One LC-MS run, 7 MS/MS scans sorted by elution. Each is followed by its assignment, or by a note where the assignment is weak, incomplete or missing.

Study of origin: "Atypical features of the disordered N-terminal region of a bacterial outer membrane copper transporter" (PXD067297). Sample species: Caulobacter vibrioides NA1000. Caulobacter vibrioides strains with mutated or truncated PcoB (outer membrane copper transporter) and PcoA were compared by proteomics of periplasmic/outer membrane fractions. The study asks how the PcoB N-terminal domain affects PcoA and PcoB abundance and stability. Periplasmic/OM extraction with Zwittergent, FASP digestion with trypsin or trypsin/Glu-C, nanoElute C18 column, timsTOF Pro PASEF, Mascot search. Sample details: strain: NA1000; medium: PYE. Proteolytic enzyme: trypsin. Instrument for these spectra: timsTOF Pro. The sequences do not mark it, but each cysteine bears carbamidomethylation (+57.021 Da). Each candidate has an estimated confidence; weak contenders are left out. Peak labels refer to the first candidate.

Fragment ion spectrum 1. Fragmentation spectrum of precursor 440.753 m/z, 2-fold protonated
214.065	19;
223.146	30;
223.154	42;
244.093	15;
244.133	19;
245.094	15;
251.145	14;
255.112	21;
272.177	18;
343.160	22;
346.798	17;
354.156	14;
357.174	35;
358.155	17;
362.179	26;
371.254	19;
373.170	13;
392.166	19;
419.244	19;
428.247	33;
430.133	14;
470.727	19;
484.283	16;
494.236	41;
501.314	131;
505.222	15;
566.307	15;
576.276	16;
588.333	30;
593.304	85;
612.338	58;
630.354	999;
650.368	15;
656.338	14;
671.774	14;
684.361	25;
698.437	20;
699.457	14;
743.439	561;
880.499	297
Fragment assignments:
501.314: y4
630.354: y5 +E
743.439: y6 +I
494.236: b4
593.304: b5 +V
484.283: y4-NH3
612.338: y5-H2O
362.179: b3-H2O
576.276: b5-NH3
223.154: a2
880.499: prec
244.093: EN internal
343.160: ENV internal
357.174: IEN internal
Best match: HIENVIR
Reliability: 0.99
PTMs: none; Explained intensity: 83%; Stretches of unproven order: I6-R7

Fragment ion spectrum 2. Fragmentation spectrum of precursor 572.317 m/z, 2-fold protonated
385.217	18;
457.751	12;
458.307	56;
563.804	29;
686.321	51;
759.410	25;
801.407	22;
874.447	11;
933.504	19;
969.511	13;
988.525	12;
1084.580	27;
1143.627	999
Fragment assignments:
458.307: y4
759.410: y6 +WD
385.217: b3 +RLD
686.321: b5 +WD
969.511: b8 +VAL
563.804: prec-NH3++
1143.627: prec
Best match: RLDWDVALR
Reliability: 0.99
PTMs: none; Explained intensity: 92%; Stretches of unproven order: R1-D3, W4-D5, V6-L8

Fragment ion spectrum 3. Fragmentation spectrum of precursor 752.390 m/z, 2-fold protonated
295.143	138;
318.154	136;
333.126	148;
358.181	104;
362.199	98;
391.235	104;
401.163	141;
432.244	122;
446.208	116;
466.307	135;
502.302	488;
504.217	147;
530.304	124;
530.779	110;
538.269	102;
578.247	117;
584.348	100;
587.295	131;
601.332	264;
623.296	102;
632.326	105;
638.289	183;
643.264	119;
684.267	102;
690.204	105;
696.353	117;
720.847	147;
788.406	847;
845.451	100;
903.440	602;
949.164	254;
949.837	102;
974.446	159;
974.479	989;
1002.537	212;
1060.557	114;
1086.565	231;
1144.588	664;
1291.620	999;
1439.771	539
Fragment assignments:
632.326: y6
788.406: y8 +GV
903.440: y9 +D
974.479: y10 +A
1144.588: y12 +GI
1291.620: y13 +M(ox)
530.304: b5
601.332: b6 +A
502.302: a5
Best match: LVM(ox)GIADGVLEADGK
Reliability: 0.90
PTMs: oxidation on M3; Explained intensity: 53%; Stretches of unproven order: L1-V2, G4-I5, G8-V9, L10-K15

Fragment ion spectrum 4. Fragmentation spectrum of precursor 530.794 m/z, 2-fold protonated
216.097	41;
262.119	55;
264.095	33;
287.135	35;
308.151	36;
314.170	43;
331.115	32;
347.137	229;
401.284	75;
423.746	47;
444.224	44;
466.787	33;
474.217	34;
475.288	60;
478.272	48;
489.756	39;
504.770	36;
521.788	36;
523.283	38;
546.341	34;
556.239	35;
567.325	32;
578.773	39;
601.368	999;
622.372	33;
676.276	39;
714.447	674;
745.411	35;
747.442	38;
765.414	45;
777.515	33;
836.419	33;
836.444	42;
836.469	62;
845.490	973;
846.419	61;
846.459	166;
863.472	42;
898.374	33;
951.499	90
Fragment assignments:
401.284: y3 +LIR
601.368: y5 +AE
714.447: y6 +I
845.490: y7 +M
216.097: b2 +SQ
347.137: b3 +M
478.272: y8-H2O++
521.788: prec-H2O++
314.170: IAE internal
444.224: QMIA internal
Best match: SQMIAELIR
Reliability: 0.99
PTMs: none; Explained intensity: 70%; Stretches of unproven order: S1-Q2, A5-E6, L7-R9

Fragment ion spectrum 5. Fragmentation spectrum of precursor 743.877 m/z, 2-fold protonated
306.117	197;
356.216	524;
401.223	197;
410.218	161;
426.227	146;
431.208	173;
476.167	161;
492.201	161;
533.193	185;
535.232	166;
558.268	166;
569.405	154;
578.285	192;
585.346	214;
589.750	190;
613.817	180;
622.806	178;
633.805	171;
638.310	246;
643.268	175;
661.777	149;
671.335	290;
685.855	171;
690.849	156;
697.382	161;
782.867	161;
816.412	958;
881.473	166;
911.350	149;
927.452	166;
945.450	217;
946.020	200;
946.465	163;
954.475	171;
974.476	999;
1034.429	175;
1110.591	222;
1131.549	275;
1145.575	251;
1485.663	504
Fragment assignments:
816.412: y8
945.450: y9 +E
622.806: y11++ +LW
356.216: b3 +IEL
671.335: b5 +WE
881.473: b7 +PL
927.452: y9-H2O
Best match: IELWEPLKGDSEA
Reliability: 0.90
PTMs: none; Explained intensity: 26%; Stretches of unproven order: I1-E2, P6-L7, K8-A13

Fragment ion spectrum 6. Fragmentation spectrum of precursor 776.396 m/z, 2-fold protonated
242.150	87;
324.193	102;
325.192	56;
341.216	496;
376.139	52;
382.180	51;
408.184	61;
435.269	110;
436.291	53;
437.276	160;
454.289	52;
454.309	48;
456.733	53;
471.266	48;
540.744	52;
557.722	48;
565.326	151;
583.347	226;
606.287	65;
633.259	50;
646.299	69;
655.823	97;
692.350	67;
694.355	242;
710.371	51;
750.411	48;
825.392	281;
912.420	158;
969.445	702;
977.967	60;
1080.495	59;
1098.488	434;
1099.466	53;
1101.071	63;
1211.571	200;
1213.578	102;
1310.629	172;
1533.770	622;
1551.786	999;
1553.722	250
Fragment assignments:
435.269: y3 +LFR
694.355: y6 +SGD
825.392: y7 +M
912.420: y8 +S
969.445: y9 +G
1098.488: y10 +E
1211.571: y11 +L
606.287: y11++
1310.629: y12 +V
655.823: y12++
242.150: b2 +QL
341.216: b3 +V
454.309: b4 +L
583.347: b5 +E
1080.495: y10-H2O
540.744: y10-H2O++
324.193: b3-NH3
436.291: b4-H2O
437.276: b4-NH3
565.326: b5-H2O
710.371: b7-NH3
1213.578: b12-NH3
1551.786: prec
Best match: QLVLEGSMSGDLFR
Reliability: 0.50
Competing matches: QLVIEGSMSGDLFR, probability 0.50
Mass alone cannot separate the I and L versions.

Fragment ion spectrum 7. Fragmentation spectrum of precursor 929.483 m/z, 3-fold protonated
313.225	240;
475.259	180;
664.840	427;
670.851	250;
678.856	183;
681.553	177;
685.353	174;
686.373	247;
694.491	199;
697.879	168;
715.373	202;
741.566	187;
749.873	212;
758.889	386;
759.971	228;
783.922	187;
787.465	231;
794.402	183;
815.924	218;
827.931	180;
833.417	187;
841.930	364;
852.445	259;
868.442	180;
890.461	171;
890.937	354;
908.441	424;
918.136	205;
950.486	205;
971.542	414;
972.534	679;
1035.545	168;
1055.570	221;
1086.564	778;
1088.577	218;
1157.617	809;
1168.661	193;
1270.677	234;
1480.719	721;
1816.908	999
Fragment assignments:
787.465: y7
971.542: y9 +PS
1086.564: y10 +D
1157.617: y11 +A
1270.677: y12 +L
686.373: y13++ +T
313.225: b3 +KIA
685.353: b6 +ENE
1055.570: b10
664.840: b13++ +GDT
758.889: b15++ +ST
908.441: b18++ +LAD
749.873: b15-H2O++
841.930: b17-H2O++
Best match: KIAENELGSLGDTSTLADPSVVDDLVK
Reliability: 0.90
PTMs: none; Explained intensity: 42%; Stretches of unproven order: K1-A3, E4-E6, L7-L10, G11-T13, P19-S20, V21-K27